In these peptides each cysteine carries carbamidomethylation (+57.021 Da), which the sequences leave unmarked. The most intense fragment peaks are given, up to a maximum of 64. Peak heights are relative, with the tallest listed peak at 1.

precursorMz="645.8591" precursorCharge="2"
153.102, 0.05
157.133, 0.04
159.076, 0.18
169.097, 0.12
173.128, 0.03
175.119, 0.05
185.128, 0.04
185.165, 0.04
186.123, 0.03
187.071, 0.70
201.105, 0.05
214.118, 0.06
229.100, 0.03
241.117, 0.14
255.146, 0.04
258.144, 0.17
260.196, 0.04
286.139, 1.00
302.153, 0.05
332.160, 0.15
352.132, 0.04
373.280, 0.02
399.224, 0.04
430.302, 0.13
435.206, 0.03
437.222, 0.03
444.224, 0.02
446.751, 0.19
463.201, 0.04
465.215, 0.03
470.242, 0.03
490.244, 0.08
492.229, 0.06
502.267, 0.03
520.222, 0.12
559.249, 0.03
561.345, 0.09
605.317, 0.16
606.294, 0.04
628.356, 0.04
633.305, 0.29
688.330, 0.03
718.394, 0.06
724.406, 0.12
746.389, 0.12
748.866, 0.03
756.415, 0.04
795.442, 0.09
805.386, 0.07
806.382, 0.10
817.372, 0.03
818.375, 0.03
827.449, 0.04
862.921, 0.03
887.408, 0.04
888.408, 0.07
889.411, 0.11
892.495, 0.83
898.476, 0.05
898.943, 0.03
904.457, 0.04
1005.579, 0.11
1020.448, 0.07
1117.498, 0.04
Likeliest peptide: DAVIPAYMGLIK
Est. probability: 99%
Modified residues: none | Elemental formula: C60H99N13O16S | Calculated monoisotopic mass: 1289.7053 Da | Share of listed intensity explained: 68% | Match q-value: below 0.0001 | Protein: Sulfatase family protein (SPO3593, Q5LMH0) | Observed mass: 1289.704 Da
Ions assigned:
153.102, 0.05 (unassigned)
157.133, 0.04 (unassigned)
159.076, 0.18 (a2)
169.097, 0.12 (int PA)
173.128, 0.03 (unassigned)
175.119, 0.05 (unassigned)
185.128, 0.04 (unassigned)
185.165, 0.04 (unassigned)
186.123, 0.03 (unassigned)
187.071, 0.70 (b2)
201.105, 0.05 (unassigned)
214.118, 0.06 (unassigned)
229.100, 0.03 (unassigned)
241.117, 0.14 (unassigned)
255.146, 0.04 (unassigned)
258.144, 0.17 (a3)
260.196, 0.04 (y2)
286.139, 1.00 (b3)
302.153, 0.05 (int MGL)
332.160, 0.15 (int PAY)
352.132, 0.04 (int YMG)
373.280, 0.02 (y3)
399.224, 0.04 (b4)
430.302, 0.13 (y4)
435.206, 0.03 (unassigned)
437.222, 0.03 (unassigned)
444.224, 0.02 (unassigned)
446.751, 0.19 (y8++)
463.201, 0.04 (int PAYM)
465.215, 0.03 (int YMGL)
470.242, 0.03 (unassigned)
490.244, 0.08 (unassigned)
492.229, 0.06 (unassigned)
502.267, 0.03 (unassigned)
520.222, 0.12 (int PAYMG)
559.249, 0.03 (unassigned)
561.345, 0.09 (y5)
605.317, 0.16 (unassigned)
606.294, 0.04 (unassigned)
628.356, 0.04 (unassigned)
633.305, 0.29 (int PAYMGL)
688.330, 0.03 (unassigned)
718.394, 0.06 (unassigned)
724.406, 0.12 (y6)
746.389, 0.12 (unassigned)
748.866, 0.03 (unassigned)
756.415, 0.04 (unassigned)
795.442, 0.09 (y7)
805.386, 0.07 (unassigned)
806.382, 0.10 (unassigned)
817.372, 0.03 (unassigned)
818.375, 0.03 (unassigned)
827.449, 0.04 (unassigned)
862.921, 0.03 (unassigned)
887.408, 0.04 (unassigned)
888.408, 0.07 (unassigned)
889.411, 0.11 (unassigned)
892.495, 0.83 (y8)
898.476, 0.05 (unassigned)
898.943, 0.03 (unassigned)
904.457, 0.04 (unassigned)
1005.579, 0.11 (y9)
1020.448, 0.07 (unassigned)
1117.498, 0.04 (unassigned)

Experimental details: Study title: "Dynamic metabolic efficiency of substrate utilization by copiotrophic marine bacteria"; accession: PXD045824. Species listed for the study: Alteromonas macleodii and Ruegeria pomeroyi DSS-3. Sample details: strain: DSS-3; material: cells; medium: acetate. Digestion protease: trypsin. Instrument: Orbitrap Fusion.